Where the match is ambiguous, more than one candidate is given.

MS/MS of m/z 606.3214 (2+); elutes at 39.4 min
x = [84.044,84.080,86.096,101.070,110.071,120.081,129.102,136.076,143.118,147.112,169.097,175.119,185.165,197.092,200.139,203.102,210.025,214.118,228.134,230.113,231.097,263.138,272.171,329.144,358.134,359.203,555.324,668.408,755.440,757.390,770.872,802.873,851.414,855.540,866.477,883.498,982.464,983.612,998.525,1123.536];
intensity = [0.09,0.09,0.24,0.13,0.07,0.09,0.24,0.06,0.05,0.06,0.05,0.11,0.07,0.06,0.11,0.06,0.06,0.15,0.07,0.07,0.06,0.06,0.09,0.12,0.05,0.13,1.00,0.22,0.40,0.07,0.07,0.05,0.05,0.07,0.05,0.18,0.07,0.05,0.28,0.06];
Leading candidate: VNN[+0.9840]QSLPVSPR
Reliability: 99%
Could also be: none close
Molecular formula: C51H86N16O18
Calculated mass: 1210.6306 Da
Precursor mass error: -1.9 ppm
From protein: Cell adhesion molecule CEACAM5 (CEACAM5, P06731)
Residues the ladder does not order: V1-N2, P7-V8
Interpreted peaks: immonium Q-NH3 = 84.044, immonium L/I = 86.096, immonium Q = 101.070, y1 = 175.119, b2-NH3 = 197.092, b2 = 214.118, y2 = 272.171, b3 = 329.144, internal NN[+0.9840]Q = 358.134, y3 = 359.203, y5 = 555.324, y6 = 668.408, y7 = 755.440, y8-NH3 = 866.477, y8 = 883.498, y9 = 998.525

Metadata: The sample material stems from Homo sapiens. The sample: material: lung tissue; clinical group: lung adenocarcinoma tumor; method: nanoLC-MS/MS, Q Exactive Plus, data-dependent, label-free. Note that fragmentation was by HCD.